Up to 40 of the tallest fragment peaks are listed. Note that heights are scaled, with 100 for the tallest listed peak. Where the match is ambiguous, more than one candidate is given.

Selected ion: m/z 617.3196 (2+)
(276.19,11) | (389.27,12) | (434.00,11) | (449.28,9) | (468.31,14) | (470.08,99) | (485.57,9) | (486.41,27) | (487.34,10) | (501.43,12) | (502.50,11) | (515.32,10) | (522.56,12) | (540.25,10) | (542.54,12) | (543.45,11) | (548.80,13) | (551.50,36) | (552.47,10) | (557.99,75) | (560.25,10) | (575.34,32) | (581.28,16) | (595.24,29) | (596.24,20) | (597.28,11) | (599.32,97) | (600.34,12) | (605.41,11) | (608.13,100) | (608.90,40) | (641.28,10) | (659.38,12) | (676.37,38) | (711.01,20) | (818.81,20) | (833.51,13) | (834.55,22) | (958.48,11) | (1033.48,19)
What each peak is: {"y2": 276.19, "y3": 389.27, "y5": 575.34, "y6": 676.37, "y9": 1033.48, "b6": 659.38, "b9": 958.48, "b10++": 557.99, "b5-H2O": 540.25, "b6-H2O": 641.28, "precursor-H2O++": 608.13}
Sequence: SIDELTGEIRT
P(correct): 99%
Calculated monoisotopic mass: 1232.6248 Da
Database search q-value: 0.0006
Protein match: Cadherin-15 (CDH15, P55291)
Protein positions: 203-213
Protein's organism: Homo sapiens
Neutral mass: 1232.625 Da
Specificity: one end was not made by the enzyme

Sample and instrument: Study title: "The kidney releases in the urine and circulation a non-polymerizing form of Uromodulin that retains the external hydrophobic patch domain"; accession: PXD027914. Sample source (organism): Homo sapiens. Recorded for this sample: method: Orbitrap Fusion Lumos, chymotrypsin digest, CID. Peptides were produced with chymotrypsin as the protease. Fragmented by CID. The fragment scans are low resolution (about ±0.5 m/z).